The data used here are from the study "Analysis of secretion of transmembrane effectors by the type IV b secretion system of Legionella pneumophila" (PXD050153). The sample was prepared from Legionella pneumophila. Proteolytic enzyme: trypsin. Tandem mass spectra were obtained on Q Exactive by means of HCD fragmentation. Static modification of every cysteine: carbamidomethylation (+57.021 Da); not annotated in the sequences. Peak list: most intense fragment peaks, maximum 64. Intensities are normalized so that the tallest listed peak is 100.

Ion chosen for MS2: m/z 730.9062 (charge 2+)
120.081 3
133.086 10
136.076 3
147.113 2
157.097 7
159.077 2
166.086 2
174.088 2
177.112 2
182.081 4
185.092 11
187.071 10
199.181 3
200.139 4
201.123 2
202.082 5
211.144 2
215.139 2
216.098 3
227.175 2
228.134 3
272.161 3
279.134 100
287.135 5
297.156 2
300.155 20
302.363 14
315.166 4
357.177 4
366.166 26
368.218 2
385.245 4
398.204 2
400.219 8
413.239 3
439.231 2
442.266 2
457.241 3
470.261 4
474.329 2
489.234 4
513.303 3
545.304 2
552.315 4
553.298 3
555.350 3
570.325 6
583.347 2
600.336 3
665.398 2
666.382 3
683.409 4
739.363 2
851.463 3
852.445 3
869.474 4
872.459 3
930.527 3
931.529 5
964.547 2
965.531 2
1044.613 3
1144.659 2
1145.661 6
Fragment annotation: 182.081 y1+ +Y, 279.134 y2+ +P, 366.166 y3+ +S, 187.071 b2+ +GE, 300.155 b3+ +L, 413.239 b4+ +I, 470.261 b5+ +G, 583.347 b6+ +I, 869.474 b9+ +NTA, 851.463 b9-H2O+, 852.445 b9-NH3+, 964.547 b10-H2O+, 965.531 b10-NH3+, 159.077 a2+, 272.161 a3+, 385.245 a4+, 442.266 a5+, 555.350 a6+, 157.097 internal SP-CO, 185.092 internal SP, 199.181 internal LI-CO, 200.139 internal IN-CO, 201.123 internal IS, 216.098 internal NT, 227.175 internal LI, 228.134 internal IN, 287.135 internal NTA, 400.219 internal INTA, 136.076 imm. Y
Candidate: GELIGINTAIISPY (near certain, 98%)
Modified residues: none | Theoretical neutral mass: 1459.7922 Da | Mass error: +3.8 ppm | Intensity explained: 67% | Observed mass: 1459.798 Da